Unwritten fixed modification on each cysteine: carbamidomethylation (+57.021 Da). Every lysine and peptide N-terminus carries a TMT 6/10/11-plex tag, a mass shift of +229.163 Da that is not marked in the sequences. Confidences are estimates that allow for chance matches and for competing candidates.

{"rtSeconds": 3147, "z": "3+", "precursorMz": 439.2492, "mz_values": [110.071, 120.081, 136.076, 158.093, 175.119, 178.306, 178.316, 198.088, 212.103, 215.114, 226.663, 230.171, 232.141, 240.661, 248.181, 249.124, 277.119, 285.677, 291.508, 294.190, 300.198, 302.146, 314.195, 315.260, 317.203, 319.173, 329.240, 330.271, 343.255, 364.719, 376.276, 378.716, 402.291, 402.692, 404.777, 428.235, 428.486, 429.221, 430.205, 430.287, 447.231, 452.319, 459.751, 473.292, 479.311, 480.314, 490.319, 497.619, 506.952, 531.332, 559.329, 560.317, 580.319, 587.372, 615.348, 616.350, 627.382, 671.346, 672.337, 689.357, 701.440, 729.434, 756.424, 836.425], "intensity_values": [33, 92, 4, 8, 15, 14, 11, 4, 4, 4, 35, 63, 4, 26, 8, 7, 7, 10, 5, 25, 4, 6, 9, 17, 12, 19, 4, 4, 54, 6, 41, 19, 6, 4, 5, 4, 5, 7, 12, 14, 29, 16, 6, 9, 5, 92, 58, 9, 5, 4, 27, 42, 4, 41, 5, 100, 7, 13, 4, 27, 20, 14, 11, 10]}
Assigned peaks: y_1 +R at 175.119, y_2 +G at 232.141, y_3 +S at 319.173, y_4 +Q at 447.231, y_5 +L at 560.317, y_6 +E at 689.357, y_7 +F at 836.425, b_1 +L at 343.255, b_2 +H at 480.314, b_2^2+ at 240.661, b_3 +F at 627.382, b_3^2+ at 314.195, b_4 +E at 756.424, b_4^2+ at 378.716, y_1-NH3 at 158.093, y_2-NH3 at 215.114, y_3-NH3 at 302.146, y_4-H2O at 429.221, y_4-NH3 at 430.205, y_6-H2O at 671.346, y_6-NH3 at 672.337, a_1 at 315.260, a_2 at 452.319, internal-FE-CO at 249.124, internal-FE at 277.119, immonium H at 110.071, immonium F at 120.081, whole tag at 230.171
Leading candidate: LHFELQSGR (0.99)
Molecular formula: C56[13C]4H95N16[15N]O16; Precursor error: +0.8 ppm; Cleavages seen: 8 of 8; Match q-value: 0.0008; From protein: Transmembrane emp24 domain-containing protein p24delta9 (At1g26690, Q9LQY3); Species: Arabidopsis thaliana; Specificity: one end was not made by the enzyme; Order not fixed by the main ion series: none

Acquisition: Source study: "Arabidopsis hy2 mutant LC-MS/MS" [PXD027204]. This one is from Arabidopsis thaliana. The sample: strain: Col-4; material: seedlings; genotype: wild type; medium: half-strength Murashige and Skoog, 1% sucrose, agar; fraction: 5. Digestion was done with trypsin. Precursors were fragmented using HCD; instrument: Orbitrap Fusion Lumos.